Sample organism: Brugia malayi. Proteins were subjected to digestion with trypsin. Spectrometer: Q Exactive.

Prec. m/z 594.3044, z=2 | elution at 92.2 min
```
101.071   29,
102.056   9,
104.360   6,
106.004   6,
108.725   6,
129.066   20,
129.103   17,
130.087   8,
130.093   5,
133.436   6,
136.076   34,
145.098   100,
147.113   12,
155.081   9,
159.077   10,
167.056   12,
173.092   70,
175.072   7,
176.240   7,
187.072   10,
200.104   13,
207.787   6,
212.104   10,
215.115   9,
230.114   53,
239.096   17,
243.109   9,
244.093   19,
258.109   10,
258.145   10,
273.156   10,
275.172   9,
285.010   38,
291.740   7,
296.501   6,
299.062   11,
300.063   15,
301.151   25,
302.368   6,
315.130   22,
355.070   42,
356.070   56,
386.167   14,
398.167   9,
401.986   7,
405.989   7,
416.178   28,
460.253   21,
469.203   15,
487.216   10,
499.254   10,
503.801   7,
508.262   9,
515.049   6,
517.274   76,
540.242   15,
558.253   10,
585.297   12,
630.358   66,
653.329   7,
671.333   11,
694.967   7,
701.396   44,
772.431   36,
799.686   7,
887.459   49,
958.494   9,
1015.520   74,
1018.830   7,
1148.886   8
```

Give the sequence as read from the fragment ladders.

The precursor at m/z 594.3044 with charge 2+ has a neutral mass of 1186.594 Da.

y ions: C-terminus first, starting mass water plus a proton (19.018):
y1 147.113: +128.095 = K
y2 275.172: +128.059 = Q
y? 460.253: +185.081 = a mass that would fit A + N, or G + Q
y? 517.274: +57.021 = G
y? 630.358: +113.084 = L/I
y? 701.396: +71.038 = A
y? 772.431: +71.035 = A
y? 887.459: +115.028 = D
y? 958.494: +71.035 = A
y? 1015.520: +57.026 = G
From the final y ion to the whole peptide (MH+): 172.08 = a mass that would fit A + T

Reading the b ions from the N-terminus, with a proton (1.007) as the start:
b2 173.092: +172.085 = a mass that would fit A + T
b3 230.114: +57.022 = G
b4 301.151: +71.037 = A
b5 416.178: +115.027 = D
b6 487.216: +71.038 = A
b7 558.253: +71.037 = A
b8 671.333: +113.080 = L/I

The steps fix {172.085}GADAALG{185.081}QK, where a mass stands for residues that they leave open. L = Leu or Ile.

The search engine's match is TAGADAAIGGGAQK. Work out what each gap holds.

172.085 Da is TA, whose residues add up to 172.085.
185.081 Da is GGA, whose residues add up to 185.080.
Whole peptide: calculated 1186.594 Da, measured 1186.594.

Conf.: confident
Fragment annotation: 145.098 a2, 517.274 y6, 1015.520 y12, 173.092 b2, 630.358 y7, 230.114 b3, 887.459 y10, 701.396 y8, 772.431 y9, 101.071 imm(Q), 416.178 b5, 301.151 b4, 315.130 internal-AGAD, 460.253 y5, 129.066 internal-AG, 244.093 internal-GAD, 129.103 y1-H2O, 540.242 b7-H2O, 469.203 b6-H2O, 200.104 internal-AQ, 147.113 y1, 585.297 precursor-H2O 2+, 671.333 b8, 212.104 b3-H2O, 558.253 b7, 273.156 a4, 487.216 b6, 187.072 internal-AD, 499.254 y12-H2O 2+, 159.077 internal-AD-CO, 258.109 internal-ADA, 258.145 y2-NH3, 275.172 y2, 958.494 y11, 155.081 b2-H2O, 243.109 internal-GGGA, 508.262 y12 2+, 398.167 b5-H2O, 130.087 y1-NH3, 653.329 b8-H2O